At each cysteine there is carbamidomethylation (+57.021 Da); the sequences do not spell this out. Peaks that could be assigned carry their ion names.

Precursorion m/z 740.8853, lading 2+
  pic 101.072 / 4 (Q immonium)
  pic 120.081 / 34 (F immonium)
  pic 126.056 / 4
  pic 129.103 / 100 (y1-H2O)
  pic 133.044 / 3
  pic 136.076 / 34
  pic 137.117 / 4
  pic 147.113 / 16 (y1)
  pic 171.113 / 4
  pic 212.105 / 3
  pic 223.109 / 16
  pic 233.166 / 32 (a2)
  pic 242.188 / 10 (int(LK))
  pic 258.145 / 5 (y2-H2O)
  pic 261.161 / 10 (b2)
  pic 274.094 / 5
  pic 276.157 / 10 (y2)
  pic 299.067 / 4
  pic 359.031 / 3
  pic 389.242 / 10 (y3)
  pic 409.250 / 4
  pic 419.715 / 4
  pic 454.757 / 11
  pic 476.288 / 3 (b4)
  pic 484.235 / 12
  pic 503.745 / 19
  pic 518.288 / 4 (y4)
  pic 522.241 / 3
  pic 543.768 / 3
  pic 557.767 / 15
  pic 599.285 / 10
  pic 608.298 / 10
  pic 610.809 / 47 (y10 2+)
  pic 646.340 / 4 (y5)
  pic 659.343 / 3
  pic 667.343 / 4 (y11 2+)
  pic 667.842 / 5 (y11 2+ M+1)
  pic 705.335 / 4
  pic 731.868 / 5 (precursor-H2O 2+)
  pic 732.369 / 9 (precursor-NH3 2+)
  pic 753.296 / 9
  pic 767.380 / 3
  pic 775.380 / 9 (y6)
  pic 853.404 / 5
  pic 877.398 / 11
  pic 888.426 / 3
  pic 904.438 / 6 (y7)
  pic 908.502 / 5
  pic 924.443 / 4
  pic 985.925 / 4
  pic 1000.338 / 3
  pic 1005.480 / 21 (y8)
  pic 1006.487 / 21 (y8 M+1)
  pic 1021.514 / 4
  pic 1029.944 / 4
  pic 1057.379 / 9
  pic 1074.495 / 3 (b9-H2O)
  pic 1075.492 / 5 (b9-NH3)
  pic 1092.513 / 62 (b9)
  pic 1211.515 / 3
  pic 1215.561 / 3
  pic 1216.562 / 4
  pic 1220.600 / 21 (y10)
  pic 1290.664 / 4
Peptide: FLKSTEEQELEK
Estimated confidence: confident
Elemental formula: C65H105N15O24 | Calculated monoisotopic mass: 1479.7457 Da | Precursor mass error: +7.0 ppm | Bond coverage: 10 of 11 | Protein match: Targeting protein for Xklp2 (TPX2, Q9ULW0) | Protein's organism: Homo sapiens | Measured neutral mass: 1479.756 Da | Order not fixed by the main ion series: K3-S4

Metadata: Sample origin: Homo sapiens. Sample details: extract: whole proteome; method: triplex SILAC (light/medium/heavy), basic reversed-phase fractionation, Q Exactive; silac mix: light DMSO, medium lenalidomide 1 uM, heavy lenalidomide 10 uM; fraction: 15. The digestion used trypsin. MS2 fragmentation method: HCD.